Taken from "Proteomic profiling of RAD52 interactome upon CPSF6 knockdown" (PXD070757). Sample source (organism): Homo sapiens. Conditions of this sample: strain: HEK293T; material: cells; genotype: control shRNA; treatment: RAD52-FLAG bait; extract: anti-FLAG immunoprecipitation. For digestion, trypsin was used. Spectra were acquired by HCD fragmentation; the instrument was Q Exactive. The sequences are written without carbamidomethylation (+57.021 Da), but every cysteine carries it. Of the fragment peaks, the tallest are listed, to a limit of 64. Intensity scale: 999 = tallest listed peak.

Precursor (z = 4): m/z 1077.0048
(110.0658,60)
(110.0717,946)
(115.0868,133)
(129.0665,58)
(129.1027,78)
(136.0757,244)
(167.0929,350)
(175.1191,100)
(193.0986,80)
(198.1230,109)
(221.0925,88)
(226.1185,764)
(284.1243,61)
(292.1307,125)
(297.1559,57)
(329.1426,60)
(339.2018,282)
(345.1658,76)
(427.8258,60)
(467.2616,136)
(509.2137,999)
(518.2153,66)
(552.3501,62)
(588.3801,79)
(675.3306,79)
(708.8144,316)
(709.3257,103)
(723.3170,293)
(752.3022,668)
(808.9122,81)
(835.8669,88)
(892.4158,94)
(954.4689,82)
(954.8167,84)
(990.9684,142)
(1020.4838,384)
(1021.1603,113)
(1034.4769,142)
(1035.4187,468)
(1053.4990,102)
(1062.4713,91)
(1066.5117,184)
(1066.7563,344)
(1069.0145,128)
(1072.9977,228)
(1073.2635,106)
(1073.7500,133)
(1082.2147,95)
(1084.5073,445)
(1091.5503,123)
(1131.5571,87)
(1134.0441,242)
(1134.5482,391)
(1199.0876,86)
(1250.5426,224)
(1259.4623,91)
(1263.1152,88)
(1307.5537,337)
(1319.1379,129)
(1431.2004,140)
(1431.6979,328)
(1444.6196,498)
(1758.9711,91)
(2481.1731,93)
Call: (carb)-YNSCRPNMALGHPQLQQVTSPSRPSHAVIPADQDCSSR
Chance of being right: 0.35
Runners-up: something else, 0.65
Neutral mass: 4303.990 Da
Matched peaks:
ion	m/z
imm. H	110.0717
imm. Y	136.0757
y1	175.1191
internal-PQ-CO	198.1230
internal-PQ	226.1185
internal-PAD	284.1243
internal-PQL	339.2018
internal-PQLQ	467.2616
y4	509.2137
y9 2+	518.2153
y6	752.3022
y26 3+	954.4689
y9	1035.4187
y20 2+	1084.5073
y21 2+	1134.0441
y21 2+ 13C	1134.5482
b10	1250.5426
b11	1307.5537
y26 2+	1431.2004
y26 2+ 13C	1431.6979
b12	1444.6196